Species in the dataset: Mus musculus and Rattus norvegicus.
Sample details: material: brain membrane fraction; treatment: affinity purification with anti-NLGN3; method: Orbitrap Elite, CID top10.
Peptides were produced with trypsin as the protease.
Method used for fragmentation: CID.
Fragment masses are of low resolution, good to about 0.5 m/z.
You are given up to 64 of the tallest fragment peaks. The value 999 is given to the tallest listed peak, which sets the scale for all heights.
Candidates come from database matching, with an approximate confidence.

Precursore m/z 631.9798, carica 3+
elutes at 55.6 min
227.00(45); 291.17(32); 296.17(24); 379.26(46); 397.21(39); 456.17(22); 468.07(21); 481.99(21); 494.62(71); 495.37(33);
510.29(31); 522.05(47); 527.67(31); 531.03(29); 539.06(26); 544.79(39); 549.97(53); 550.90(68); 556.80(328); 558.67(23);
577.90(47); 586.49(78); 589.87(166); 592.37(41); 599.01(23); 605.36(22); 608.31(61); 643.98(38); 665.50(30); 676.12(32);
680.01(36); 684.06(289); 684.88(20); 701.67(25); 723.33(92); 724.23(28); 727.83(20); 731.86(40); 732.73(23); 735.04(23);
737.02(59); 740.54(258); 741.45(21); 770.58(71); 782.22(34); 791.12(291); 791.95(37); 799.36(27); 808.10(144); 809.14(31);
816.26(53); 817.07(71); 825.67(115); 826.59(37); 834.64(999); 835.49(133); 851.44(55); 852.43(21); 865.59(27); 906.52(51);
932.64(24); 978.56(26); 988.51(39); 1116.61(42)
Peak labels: y3 +SGK at 291.17; y5 +WM at 608.31; y6 +D at 723.33; y7 +Q at 851.44; y8 +H at 988.51; y9 +Q at 1116.61; y11²⁺ +HI at 684.06; y12²⁺ +L at 740.54; y13²⁺ +T at 791.12; y14²⁺ +S at 834.64; y14³⁺ at 556.80; y15³⁺ +V at 589.87; b6 at 665.50; b8 +IQ at 906.52; b10²⁺ +HQ at 586.49; b11²⁺ +D at 643.98; b12²⁺ +W at 737.02; y14-H2O²⁺ at 825.67; b3-H2O at 296.17; b4-H2O at 397.21; b5-H2O at 510.29; y6 13C at 724.23; y7 13C at 852.43
First choice: [Formyl]-VVSTLHIQHQDWMSGK [85%] or another sequence or form [15%]
Modifications: formylation on the N-terminus
Monoisotopic mass: 1892.9203 Da
Precursor error: -1.4 ppm
Share of listed intensity explained: 66%
Bonds covered: 13 of 15
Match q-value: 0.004